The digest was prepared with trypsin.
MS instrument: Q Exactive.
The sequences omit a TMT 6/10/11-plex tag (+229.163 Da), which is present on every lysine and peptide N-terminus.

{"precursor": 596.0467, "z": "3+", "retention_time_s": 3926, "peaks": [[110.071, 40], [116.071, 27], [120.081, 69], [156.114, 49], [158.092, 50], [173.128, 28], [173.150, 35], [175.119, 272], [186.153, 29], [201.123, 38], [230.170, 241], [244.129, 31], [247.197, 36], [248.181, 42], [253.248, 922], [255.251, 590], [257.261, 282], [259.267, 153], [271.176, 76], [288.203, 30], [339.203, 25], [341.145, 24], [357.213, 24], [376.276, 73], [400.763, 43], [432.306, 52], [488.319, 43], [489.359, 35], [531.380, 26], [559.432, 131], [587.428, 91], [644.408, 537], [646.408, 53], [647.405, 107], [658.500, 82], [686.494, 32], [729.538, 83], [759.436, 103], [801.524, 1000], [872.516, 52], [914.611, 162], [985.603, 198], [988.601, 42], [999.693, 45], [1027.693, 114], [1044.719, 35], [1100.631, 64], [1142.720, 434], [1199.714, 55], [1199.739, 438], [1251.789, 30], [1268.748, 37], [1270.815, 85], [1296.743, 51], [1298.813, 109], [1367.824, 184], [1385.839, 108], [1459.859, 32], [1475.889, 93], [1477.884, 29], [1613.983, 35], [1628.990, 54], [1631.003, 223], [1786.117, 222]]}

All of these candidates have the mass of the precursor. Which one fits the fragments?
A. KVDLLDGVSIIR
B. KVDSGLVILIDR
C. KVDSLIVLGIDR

A

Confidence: high
Ions assigned: b3 (801.524), y6 (644.408), b7 (1199.739), b6 (1142.720), y1 (175.119), cleaved tag (230.170), parent (1786.117), y9 (985.603), b9-H2O (1367.824), b4 (914.611), a1 (559.432), b5 (1027.693), b8 (1298.813), b9 (1385.839), y7 (759.436), b1 (587.428), a8 (1270.815), a2 (658.500), y2-NH3 (271.176), y10 (1100.631), y8 (872.516), y1-NH3 (158.092), a5 (999.693), y4 (488.319), int(SI) (201.123), b2 (686.494), int(GVS) (244.129), y2 (288.203), int(SI-CO) (173.128), int(GVSI) (357.213)